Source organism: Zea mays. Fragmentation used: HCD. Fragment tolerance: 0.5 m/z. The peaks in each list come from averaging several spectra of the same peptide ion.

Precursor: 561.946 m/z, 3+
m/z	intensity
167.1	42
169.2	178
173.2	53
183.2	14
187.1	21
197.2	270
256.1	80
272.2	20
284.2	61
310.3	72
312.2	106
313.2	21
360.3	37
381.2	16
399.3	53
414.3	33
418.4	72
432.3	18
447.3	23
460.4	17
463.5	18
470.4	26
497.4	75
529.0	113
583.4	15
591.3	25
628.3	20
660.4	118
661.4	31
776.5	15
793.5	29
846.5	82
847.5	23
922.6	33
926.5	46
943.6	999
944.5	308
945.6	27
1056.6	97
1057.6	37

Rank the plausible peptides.
  ASASDPVIPWYHANR: 0.99

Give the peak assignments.
360.3 (y(3)) | 497.4 (y(4)) | 660.4 (y(5)) | 846.5 (y(6)) | 943.6 (y(7)) | 1056.6 (y(8)) | 529.0 (y(8)++) | 432.3 (b(5)) | 628.3 (b(7)) | 926.5 (y(7)-NH3) | 414.3 (b(5)-H2O) | 661.4 (y(5) iso1) | 847.5 (y(6) iso1) | 944.5 (y(7) iso1) | 1057.6 (y(8) iso1)

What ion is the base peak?
m/z 943.6, ion y(7), the last 7 residues (PWYHANR), charge 1+.

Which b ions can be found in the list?
b5 and b7.

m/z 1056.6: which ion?
The peak at m/z 1056.6 comes from y(8), that is, the last 8 residues (IPWYHANR), charge 1+.

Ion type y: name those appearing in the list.
y3, y4, y5, y6, y7 and y8.